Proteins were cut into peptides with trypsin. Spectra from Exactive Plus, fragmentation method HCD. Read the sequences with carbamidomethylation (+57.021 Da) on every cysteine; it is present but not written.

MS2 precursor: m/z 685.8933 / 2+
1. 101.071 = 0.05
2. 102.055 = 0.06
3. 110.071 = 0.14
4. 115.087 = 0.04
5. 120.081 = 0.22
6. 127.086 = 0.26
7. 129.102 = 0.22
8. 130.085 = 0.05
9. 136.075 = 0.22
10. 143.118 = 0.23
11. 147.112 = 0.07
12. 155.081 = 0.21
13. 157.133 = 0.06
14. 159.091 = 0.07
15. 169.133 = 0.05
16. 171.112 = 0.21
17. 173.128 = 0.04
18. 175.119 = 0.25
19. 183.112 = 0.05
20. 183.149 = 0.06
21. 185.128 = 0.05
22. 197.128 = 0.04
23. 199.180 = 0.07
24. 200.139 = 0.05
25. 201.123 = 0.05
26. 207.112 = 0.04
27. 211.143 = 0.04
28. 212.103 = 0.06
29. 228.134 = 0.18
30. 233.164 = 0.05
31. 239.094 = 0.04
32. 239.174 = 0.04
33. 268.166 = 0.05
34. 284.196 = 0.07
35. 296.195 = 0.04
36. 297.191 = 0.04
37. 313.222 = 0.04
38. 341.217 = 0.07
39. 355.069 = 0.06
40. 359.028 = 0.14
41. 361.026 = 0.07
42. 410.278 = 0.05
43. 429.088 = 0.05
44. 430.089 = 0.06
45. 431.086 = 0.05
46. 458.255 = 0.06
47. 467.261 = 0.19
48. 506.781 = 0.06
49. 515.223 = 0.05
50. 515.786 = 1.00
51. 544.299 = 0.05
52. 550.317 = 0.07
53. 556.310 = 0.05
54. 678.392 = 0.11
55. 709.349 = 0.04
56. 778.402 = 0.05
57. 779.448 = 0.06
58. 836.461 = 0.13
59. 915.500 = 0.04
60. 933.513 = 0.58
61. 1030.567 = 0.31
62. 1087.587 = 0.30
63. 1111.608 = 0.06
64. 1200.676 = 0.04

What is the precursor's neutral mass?
Take the m/z, subtract 1.00728, multiply what remains by 2, and you get 1369.772 Da.

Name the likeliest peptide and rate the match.
GLLGPPGTGGLYIR (99%)

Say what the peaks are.
GP-CO internal 127.09 | imm. Y 136.08 | a2 143.12 | GP internal 155.08 | b2 171.11 | y1 175.12 | GGL internal 228.13 | LGP internal 268.17 | b3 284.20 | a4 313.22 | b4 341.22 | y9-H2O++ 458.26 | y9++ 467.26 | y10-H2O++ 506.78 | y10++ 515.79 | y11++ 544.30 | y6 678.39 | y8 836.46 | y9-H2O 915.50 | y9 933.51 | y10 1030.57 | y11 1087.59 | y12 1200.68